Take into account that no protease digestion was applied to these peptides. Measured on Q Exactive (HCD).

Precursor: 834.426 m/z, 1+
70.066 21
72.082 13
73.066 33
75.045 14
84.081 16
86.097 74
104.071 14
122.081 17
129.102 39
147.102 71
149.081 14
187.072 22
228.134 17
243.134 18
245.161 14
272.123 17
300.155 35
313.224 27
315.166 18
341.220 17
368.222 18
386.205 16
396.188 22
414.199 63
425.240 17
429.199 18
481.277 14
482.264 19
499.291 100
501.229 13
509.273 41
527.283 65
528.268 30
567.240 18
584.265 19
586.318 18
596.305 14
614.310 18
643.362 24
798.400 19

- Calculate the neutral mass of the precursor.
  (m/z − 1.00728) × 1 = 833.419 Da.

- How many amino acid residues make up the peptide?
  The peptide is 9 residues long.

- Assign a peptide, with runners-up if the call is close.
  GELGGISTT (0.90)

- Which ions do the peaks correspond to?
  Imm-L/I: 86.097
b(2): 187.072
int(LGG): 228.134
b(3): 300.155
int(GGIS): 315.166
int(LGGI): 341.220
a(5): 386.205
b(5)-H2O: 396.188
b(5): 414.199
a(6): 499.291
b(6)-H2O: 509.273
b(6): 527.283
a(7): 586.318
b(7)-H2O: 596.305
b(7): 614.310

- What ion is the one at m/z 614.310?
  m/z 614.310 is assigned as b(7), that is, the first 7 residues (GELGGIS), charge 1+.

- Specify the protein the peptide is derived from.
  A-kinase anchor protein 13 (AKAP13, Q12802), residues 463 to 471.

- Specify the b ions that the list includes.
  b2, b3, b5, b6 and b7.